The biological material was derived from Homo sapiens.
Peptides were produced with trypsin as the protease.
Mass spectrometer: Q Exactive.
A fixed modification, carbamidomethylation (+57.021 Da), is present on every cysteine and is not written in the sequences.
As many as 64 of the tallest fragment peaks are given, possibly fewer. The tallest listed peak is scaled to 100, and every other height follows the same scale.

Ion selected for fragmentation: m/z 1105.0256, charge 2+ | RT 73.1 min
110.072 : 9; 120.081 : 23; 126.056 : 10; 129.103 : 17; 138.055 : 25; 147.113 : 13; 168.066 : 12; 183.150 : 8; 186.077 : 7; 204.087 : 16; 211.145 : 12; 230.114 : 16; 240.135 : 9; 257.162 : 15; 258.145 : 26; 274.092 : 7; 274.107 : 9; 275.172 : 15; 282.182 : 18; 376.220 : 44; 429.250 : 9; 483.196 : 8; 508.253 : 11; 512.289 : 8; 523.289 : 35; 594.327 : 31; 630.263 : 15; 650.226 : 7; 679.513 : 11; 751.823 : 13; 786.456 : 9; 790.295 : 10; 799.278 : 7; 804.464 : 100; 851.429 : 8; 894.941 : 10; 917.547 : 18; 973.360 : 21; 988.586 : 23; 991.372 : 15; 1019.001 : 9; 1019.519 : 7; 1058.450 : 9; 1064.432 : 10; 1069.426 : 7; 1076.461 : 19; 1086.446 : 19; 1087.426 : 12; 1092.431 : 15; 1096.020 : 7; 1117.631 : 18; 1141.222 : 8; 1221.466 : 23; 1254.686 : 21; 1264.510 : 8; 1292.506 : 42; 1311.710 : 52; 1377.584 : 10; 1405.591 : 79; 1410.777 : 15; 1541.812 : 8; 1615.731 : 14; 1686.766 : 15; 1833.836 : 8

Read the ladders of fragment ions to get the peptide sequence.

The precursor at m/z 1105.0256 with charge 2+ has a neutral mass of 2208.037 Da.

y series, read from the C-terminus, starting from water plus a proton (19.018):
y1 147.113: +128.095 = K
y2 275.172: +128.059 = Q
y3 376.220: +101.048 = T
y4 523.289: +147.069 = F
y5 594.327: +71.038 = A
y7 804.464: +210.137 = a mass that would fit L/I + P
y8 917.547: +113.083 = L/I
y9 988.586: +71.039 = A
y10 1117.631: +129.045 = E
y11 1254.686: +137.055 = H
y12 1311.710: +57.024 = G
y13 1410.777: +99.067 = V
y14 1541.812: +131.035 = M
MH+ minus the last y ion: 667.23 = an unread stretch

b series, read from the N-terminus, starting from a proton (1.007):
b? 274.107: +273.100 = a mass that would fit C(+57.02) + L/I, or S + W
b? 799.278: +525.171 = an unread stretch
b? 1092.431: +293.153 = a mass that would fit H + R
b? 1221.466: +129.035 = E
b? 1292.506: +71.040 = A
b? 1405.591: +113.085 = L/I
b? 1615.731: +210.140 = a mass that would fit L/I + P
b? 1686.766: +71.035 = A
b? 1833.836: +147.070 = F
Last b -> MH+ - H2O (whole peptide): 357.20 = an unread stretch

From b 274.107, y 1541.812 and the neutral mass: 394.13 = an unread stretch

Reading, N- to C-terminus: {273.100}{394.13}MVGHEAL{210.140}AFTQK (unresolved stretches are given as masses). Each L may be isoleucine.

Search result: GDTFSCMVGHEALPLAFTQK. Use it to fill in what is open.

273.100: GDT, 273.096 by calculation
394.13: FSC(+57.02), 394.131 by calculation
210.140: PL, 210.137 by calculation
The peptide's calculated mass is 2208.034 Da.

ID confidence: 99%
Ions assigned: y(1) 147.113, y(2) 275.172, y(3) 376.220, y(4) 523.289, y(5) 594.327, y(7) 804.464, y(8) 917.547, y(9) 988.586, y(10) 1117.631, y(11) 1254.686, y(12) 1311.710, y(13) 1410.777, y(14) 1541.812, y(15)^2 851.429, y(16)^2 894.941, y(18)^2 1019.001, b(3) 274.107, b(7) 799.278, b(10) 1092.431, b(11) 1221.466, b(12) 1292.506, b(13) 1405.591, b(14)^2 751.823, b(15) 1615.731, b(16) 1686.766, b(17) 1833.836, y(1)-18 129.103, y(2)-18 257.162, y(2)-17 258.145, y(7)-18 786.456, b(6)-18 650.226, a(10) 1064.432, a(12) 1264.510, prec-18^2 1096.020, int(LP-28) 183.150, int(LP) 211.145, int(TQ) 230.114, int(ALP) 282.182, int(PLAF) 429.250, immonium H 110.072, immonium F 120.081